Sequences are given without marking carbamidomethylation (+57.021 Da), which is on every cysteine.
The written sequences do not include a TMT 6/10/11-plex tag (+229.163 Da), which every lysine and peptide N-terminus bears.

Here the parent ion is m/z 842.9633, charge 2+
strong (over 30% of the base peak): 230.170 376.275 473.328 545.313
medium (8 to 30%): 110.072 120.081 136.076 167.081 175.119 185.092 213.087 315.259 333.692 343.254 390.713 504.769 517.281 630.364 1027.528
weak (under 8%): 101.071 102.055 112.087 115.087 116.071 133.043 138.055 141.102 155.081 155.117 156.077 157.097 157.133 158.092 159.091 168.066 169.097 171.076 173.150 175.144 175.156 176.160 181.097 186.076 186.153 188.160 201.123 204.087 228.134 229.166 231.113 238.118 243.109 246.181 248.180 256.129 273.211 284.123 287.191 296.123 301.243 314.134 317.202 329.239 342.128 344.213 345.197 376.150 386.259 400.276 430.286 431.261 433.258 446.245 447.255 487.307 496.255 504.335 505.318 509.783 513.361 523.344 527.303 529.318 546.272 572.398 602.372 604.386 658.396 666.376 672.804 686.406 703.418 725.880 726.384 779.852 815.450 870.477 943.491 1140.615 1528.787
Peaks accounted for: 376.275 (y1) | 523.344 (y2) | 686.406 (y3) | 815.450 (y4) | 1027.528 (y6) | 1140.615 (y7) | 343.254 (b1) | 430.286 (b2) | 545.313 (b3) | 658.396 (b4) | 870.477 (b6) | 527.303 (b3-H2O) | 315.259 (a1) | 342.128 (int. PDE) | 102.055 (imm(E)) | 120.081 (imm(F)) | 136.076 (imm(Y)) | 230.170 (tag ion)
Likeliest peptide: ISN[Deamidated]IPDEYFK
Est. probability: 0.99
PTMs: deamidation on N3
Formula: C73[13C]8H123N13[15N]2O23
Calculated mass: 1683.9125 Da
Backbone bonds with an ion: 8 of 9
From protein: Lumican (LUM, P51884)
Organism: Homo sapiens

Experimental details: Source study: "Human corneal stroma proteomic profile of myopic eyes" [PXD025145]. The sample is from Homo sapiens. The sample: run type: fraction series; material: corneal stroma tissue (surgical lenticule); clinical group: myopia; tmt channels: low myopia (3 pools) and high myopia (3 pools); fraction: fraction 5. Digestion enzyme: trypsin. Mass spectrometer: Q Exactive. Fragmentation method: HCD.